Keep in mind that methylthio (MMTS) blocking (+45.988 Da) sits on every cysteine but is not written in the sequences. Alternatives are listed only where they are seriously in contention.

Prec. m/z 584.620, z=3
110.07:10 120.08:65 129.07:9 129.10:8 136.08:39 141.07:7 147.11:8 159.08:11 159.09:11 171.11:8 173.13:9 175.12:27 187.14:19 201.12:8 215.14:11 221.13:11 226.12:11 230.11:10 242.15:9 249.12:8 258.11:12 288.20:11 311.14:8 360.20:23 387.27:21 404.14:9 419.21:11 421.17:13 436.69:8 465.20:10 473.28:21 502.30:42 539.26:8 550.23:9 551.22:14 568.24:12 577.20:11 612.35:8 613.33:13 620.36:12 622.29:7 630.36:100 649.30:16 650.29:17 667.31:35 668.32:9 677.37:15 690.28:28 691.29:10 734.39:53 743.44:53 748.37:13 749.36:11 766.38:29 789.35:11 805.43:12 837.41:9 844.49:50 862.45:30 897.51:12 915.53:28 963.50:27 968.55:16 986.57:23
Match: PGWSCLVTGAGGFLGQR [very strong, 99%]
Chemical formula: C77H118N22O21S2
Bond coverage: 11 of 16
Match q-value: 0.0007
Neutral mass: 1750.838 Da
Stretches of unproven order: P1-C5, G15-Q16
Annotation:
120.08  immonium F
159.09  immonium W
175.12  y1
230.11  int TGA
360.20  y3
473.28  y4
577.20  b5
620.36  y5
677.37  y6
690.28  b6
734.39  y7
789.35  b7
805.43  y8
862.45  y9
963.50  y10
Likely interfering peptide: QEYFVVAATLQDVIR (3+), giving b2 258.11, y2 288.20, y3 387.27, b3 421.17, y4 502.30, b4 568.24, y5 630.36, y6 743.44, b6 766.38, y7 844.49, y8 915.53, y9 986.57

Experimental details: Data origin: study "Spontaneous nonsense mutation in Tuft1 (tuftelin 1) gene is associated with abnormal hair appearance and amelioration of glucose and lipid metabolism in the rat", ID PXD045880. The sample was prepared from Rattus norvegicus. Conditions of this sample: strain: BXH6 recombinant inbred; material: liver; genotype: Tuft1 nonsense mutant. Enzymatic digestion was performed using trypsin. Instrument = Orbitrap Exploris 480; fragmentation = HCD.